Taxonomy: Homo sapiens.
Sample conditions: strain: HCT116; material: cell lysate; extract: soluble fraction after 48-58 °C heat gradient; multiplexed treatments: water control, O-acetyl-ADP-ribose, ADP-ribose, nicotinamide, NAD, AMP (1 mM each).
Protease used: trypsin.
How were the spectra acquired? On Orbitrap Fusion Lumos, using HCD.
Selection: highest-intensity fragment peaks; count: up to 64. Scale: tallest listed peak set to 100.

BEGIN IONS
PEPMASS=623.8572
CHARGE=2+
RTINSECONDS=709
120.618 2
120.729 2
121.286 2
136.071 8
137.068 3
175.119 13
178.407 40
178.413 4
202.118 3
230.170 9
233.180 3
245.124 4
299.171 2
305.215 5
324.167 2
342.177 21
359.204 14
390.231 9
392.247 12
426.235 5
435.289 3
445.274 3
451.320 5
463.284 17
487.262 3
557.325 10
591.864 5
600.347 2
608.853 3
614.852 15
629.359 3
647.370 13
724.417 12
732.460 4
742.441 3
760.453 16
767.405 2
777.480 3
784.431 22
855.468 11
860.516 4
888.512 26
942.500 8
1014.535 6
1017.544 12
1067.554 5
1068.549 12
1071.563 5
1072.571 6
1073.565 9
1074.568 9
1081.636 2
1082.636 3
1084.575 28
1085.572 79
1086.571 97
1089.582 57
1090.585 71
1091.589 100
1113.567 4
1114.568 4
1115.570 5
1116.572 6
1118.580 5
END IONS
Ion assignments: 175.119 y_1+ +R, 359.204 y_3+ +PS, 487.262 y_4+ +Q, 600.347 y_5+ +L, 784.431 y_7+ +PS, 855.468 y_8+ +A, 392.247 b_1+ +(tmtpro)-S, 463.284 b_2+ +A, 647.370 b_4+ +PS, 760.453 b_5+ +L, 888.512 b_6+ +Q, 245.124 y_2-NH3+, 342.177 y_3-NH3+, 767.405 y_7-NH3+, 445.274 b_2-H2O+, 629.359 b_4-H2O+, 742.441 b_5-H2O+, 435.289 a_2+, 732.460 a_5+, 860.516 a_6+, 614.852 parent-H2O++, 426.235 int(PSLQ), 305.215 intact tag
Possible peptides:
1) (tmtpro)-SAPSLQPSR: 99%
PTMs: a TMTpro tag on the N-terminus
Error: -0.3 ppm
Backbone bonds with an ion: 6 of 8
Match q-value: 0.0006
Source protein: Secretory carrier-associated membrane protein 3 (SCAMP3, O14828)
Protein's organism: Homo sapiens
Cleavage: one end was not made by the enzyme